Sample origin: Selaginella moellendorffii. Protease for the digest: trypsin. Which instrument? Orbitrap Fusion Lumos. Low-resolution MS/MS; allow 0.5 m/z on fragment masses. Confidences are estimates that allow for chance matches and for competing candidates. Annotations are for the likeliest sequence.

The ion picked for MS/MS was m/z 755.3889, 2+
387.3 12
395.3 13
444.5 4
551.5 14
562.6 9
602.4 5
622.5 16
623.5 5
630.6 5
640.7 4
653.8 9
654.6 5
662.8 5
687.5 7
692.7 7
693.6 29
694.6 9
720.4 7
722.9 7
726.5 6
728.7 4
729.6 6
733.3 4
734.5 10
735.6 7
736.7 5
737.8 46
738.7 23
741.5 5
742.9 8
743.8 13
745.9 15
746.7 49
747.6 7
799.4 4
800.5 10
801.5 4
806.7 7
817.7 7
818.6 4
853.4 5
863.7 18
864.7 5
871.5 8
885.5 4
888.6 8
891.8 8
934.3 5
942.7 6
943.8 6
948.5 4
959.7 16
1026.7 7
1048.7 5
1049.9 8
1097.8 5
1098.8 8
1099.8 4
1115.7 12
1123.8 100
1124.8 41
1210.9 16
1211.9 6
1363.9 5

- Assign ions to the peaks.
  1123.8  y11
746.7  prec-H2O 2+
1124.8  y11 iso1
693.6  y7
863.7  y9
622.5  y6
959.7  b10
1210.9  y12
551.5  y5
395.3  y3
1115.7  b12
387.3  b4
800.5  b8-NH3
694.6  y7 iso1
562.6  y11 2+
871.5  b9-NH3
888.6  b9
1098.8  b12-NH3
806.7  y8
817.7  b8
1026.7  y10
687.5  b7-NH3
942.7  b10-NH3
1211.9  y12 iso1
1097.8  b12-H2O
623.5  y6 iso1
630.6  b6-NH3
1363.9  b14
864.7  y9 iso1
1099.8  b12-NH3 iso1
818.6  b8 iso1
801.5  b8-NH3 iso1

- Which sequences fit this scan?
  * ANNSPYGLAAGVFTK | 0.99

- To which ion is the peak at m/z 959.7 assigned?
  The annotation at m/z 959.7 is b10, which stands for the first 10 residues (ANNSPYGLAA), charge 1+.

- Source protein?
  Aldehyde dehydrogenase domain-containing protein (SELMODRAFT_231526, D8RHL6), residues 407 to 421.